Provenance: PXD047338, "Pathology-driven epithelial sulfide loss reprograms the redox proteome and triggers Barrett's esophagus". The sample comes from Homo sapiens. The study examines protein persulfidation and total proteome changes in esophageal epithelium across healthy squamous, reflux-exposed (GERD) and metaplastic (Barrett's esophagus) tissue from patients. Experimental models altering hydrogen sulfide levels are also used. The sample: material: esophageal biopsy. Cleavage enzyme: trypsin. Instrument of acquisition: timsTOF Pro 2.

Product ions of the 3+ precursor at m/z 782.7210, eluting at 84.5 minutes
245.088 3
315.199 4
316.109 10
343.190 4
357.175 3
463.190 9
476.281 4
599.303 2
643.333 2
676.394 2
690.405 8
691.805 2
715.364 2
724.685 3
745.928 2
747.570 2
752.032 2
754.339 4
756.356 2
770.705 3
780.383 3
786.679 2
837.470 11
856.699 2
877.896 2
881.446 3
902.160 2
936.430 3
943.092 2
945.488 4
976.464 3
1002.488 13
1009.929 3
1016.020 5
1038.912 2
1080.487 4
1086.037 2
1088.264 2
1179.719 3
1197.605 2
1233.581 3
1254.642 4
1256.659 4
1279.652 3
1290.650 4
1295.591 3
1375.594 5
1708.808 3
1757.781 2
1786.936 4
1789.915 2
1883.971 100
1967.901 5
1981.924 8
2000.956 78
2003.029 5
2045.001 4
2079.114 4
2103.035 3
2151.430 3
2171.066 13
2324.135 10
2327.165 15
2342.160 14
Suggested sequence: DEAFPPVPQSLGYKDLGPNSSK, probability 60%; something else, probability 40%
Measured neutral mass: 2345.141 Da
Peak annotations:
ion	m/z
b3	316.109
b4	463.190
b7	756.356
y9	945.488
y19++	1016.020
y17	1786.936
y18	1883.971